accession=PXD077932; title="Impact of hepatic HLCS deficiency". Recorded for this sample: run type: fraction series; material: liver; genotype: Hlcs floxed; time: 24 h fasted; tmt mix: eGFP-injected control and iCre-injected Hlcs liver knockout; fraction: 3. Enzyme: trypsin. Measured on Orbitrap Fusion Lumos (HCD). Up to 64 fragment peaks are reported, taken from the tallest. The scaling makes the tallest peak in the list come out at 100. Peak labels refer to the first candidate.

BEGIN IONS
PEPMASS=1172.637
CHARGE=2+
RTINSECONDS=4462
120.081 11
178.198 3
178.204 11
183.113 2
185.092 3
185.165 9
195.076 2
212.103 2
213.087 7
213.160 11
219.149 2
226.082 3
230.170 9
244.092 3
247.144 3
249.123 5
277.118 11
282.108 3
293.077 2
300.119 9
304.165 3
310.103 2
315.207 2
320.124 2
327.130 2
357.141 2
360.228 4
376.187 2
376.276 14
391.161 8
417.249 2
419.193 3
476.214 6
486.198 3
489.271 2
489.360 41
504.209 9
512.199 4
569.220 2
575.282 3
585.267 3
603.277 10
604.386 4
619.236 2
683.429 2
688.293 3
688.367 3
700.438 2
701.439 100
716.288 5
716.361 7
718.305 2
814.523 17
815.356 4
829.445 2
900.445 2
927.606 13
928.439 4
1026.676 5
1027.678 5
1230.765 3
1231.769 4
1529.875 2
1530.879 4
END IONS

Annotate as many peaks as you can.
F immonium = 120.081, PS internal = 185.092, a2 = 185.165, NP internal = 212.103, PD internal = 213.087, b2 = 213.160, VF-CO internal = 219.149, EN-H2O internal = 226.082, intact tag = 230.170, EN internal = 244.092, VF internal = 247.144, FE-CO internal = 249.123, FE internal = 277.118, DPS-H2O internal = 282.108, DPS internal = 300.119, GFV internal = 304.165, DGF internal = 320.124, NPD internal = 327.130, PSDG internal = 357.141, b3 = 360.228, VFE internal = 376.187, y1 = 376.276, FEN internal = 391.161, GFVL internal = 417.249, DGFV internal = 419.193, b4 = 489.271, y2 = 489.360, PSDGF internal = 504.209, PDPSD internal = 512.199, PDPSDG internal = 569.220, PSDGFV internal = 603.277, y3 = 604.386, y4-H2O = 683.429, y4 = 701.439, y5 = 814.523, y6 = 927.606, y7 = 1026.676, y7 M+1 = 1027.678, y9 = 1230.765, y12 = 1529.875, y12 M+1 = 1530.879

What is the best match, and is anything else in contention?
IVFENPDPSDGFVLIPDLK(tmt)
How sure: 99%
Other contenders: none close

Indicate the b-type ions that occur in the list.
b2, b3 and b4.

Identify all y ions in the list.
y1, y2, y3, y4, y5, y6, y7, y9 and y12.

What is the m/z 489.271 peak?
The ion b4 gives the peak at m/z 489.271; it corresponds to the first 4 residues (IVFE), charge 1+.